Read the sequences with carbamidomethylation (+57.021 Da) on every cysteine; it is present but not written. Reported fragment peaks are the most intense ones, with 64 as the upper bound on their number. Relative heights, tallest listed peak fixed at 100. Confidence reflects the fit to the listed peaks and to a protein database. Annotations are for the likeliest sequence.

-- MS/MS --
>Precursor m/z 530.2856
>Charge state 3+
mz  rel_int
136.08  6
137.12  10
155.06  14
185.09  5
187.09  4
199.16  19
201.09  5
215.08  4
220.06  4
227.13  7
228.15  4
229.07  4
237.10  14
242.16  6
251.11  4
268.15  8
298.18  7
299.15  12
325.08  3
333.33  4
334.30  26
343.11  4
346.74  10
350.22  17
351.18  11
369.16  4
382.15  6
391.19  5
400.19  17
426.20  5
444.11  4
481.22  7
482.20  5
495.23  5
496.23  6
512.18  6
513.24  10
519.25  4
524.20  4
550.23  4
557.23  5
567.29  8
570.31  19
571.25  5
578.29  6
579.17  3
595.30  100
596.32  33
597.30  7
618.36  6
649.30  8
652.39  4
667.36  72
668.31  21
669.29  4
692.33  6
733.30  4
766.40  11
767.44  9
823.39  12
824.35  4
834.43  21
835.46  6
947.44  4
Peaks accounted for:
137.12 y1-H2O
155.06 y1
237.10 b2
242.16 y2
299.15 y3
334.30 y7 2+
346.74 b6 2+
350.22 b3
382.15 y4-H2O
400.19 y4
481.22 b4
495.23 y5-H2O
496.23 y5-NH3
513.24 y5
567.29 a5
570.31 y6
571.25 y6 M+1
578.29 b5-NH3
595.30 b5 or b11 2+
649.30 y7-H2O
667.36 y7
668.31 y7 M+1
692.33 b6
766.40 y8
823.39 b7
824.35 b7 M+1
Interpretation: VHLMNPMVPGLTGSK[Label:13C(6)15N(2)] (0.99)
Theoretical neutral mass: 1587.8357 Da | Error: -0.4 ppm | Backbone bonds with an ion: 12 of 14 | From protein: Tyrosine--tRNA ligase, cytoplasmic (YARS1, P54577) | Neutral mass: 1587.835 Da

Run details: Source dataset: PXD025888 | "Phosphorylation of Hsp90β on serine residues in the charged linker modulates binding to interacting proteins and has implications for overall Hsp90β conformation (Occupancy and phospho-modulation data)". Organism: Homo sapiens. Instrument of acquisition: Orbitrap Fusion. Low-resolution MS/MS; allow 0.5 m/z on fragment masses.